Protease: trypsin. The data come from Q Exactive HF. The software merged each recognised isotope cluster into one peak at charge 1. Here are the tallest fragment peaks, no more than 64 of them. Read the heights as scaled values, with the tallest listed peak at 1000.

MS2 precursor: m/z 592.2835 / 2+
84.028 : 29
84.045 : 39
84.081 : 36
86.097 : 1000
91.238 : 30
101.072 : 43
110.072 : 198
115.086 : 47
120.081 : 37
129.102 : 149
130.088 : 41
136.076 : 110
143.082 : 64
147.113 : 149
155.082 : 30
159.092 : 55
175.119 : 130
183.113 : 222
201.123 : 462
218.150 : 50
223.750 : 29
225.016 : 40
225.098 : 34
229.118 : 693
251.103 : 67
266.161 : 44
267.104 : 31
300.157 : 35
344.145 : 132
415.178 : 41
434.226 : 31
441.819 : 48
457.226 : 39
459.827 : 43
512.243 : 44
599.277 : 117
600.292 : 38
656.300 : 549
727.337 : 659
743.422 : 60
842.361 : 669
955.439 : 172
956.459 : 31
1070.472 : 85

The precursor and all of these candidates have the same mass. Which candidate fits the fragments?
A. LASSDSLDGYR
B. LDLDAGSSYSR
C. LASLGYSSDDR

LDLDAGSSYSR, labeled B. Counting the matched b and y ions gives 2 for A, 10 for B and 2 for C.

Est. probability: 99%
Ion assignments:
86.097 immonium L/I
136.076 immonium Y
175.119 y1
201.123 a2
229.118 b2
251.103 internal SY
300.157 internal LDA
344.145 internal DLD
415.178 internal DLDA
457.226 b4
512.243 y4
599.277 y5
656.300 y6
727.337 y7
842.361 y8
955.439 y9
1070.472 y10